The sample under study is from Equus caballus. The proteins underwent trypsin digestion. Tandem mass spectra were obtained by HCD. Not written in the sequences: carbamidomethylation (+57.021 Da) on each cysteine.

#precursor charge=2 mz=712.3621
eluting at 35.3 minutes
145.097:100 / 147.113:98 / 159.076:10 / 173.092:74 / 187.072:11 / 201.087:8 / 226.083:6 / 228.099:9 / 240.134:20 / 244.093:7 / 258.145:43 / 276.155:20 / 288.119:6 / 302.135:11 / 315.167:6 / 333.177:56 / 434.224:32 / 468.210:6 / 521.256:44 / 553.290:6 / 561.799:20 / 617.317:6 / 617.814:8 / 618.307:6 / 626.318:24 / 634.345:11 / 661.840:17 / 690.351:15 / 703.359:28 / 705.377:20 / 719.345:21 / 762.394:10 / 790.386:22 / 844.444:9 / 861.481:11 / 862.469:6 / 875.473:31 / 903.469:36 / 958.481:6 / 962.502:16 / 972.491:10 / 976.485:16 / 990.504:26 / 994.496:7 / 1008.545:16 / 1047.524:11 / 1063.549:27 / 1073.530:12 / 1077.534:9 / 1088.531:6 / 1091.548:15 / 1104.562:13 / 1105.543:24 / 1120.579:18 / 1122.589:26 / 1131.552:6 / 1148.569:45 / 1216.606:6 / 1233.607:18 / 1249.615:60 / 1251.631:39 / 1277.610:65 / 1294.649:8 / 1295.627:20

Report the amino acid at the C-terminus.
That is lysine (K).

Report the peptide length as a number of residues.
It has 13 residues.

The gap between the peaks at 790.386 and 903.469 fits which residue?
A residue mass of 113.084, that of leucine or isoleucine (L/I), matches the observed gap of 113.083.

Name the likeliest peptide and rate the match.
TAENFRALSTGEK
Match probability: 0.99

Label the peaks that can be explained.
a2 145.097, y1 147.113, internal TG 159.076, b2 173.092, internal GE 187.072, internal AE 201.087, internal EN-H2O 226.083, internal EN 244.093, y2-H2O 258.145, y2 276.155, internal TGE 288.119, b3 302.135, y3-H2O 315.167, y3 333.177, y4 434.224, y5 521.256, y10-NH3++ 553.290, y10++ 561.799, y6-NH3 617.317, y11++ 626.318, y6 634.345, y12++ 661.840, parent-H2O++ 703.359, y7 705.377, b6 719.345, a7 762.394, b7 790.386, y8-NH3 844.444, y8 861.481, a8 875.473, b8 903.469, a9 962.502, b9-H2O 972.491, b9 990.504, y9 1008.545, a10 1063.549, b10-H2O 1073.530, b10 1091.548, a11 1120.579, y10 1122.589, b11-NH3 1131.552, b11 1148.569, a12 1249.615, y11 1251.631, b12 1277.610

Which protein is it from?
Peptidyl-prolyl cis-trans isomerase (PPIA, F6X6A6), residues 32 to 44.

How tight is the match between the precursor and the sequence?
We calculate m/z 712.3624, so the error is -0.5 ppm.

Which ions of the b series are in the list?
b2, b3, b6, b7, b8, b9, b10, b11 and b12.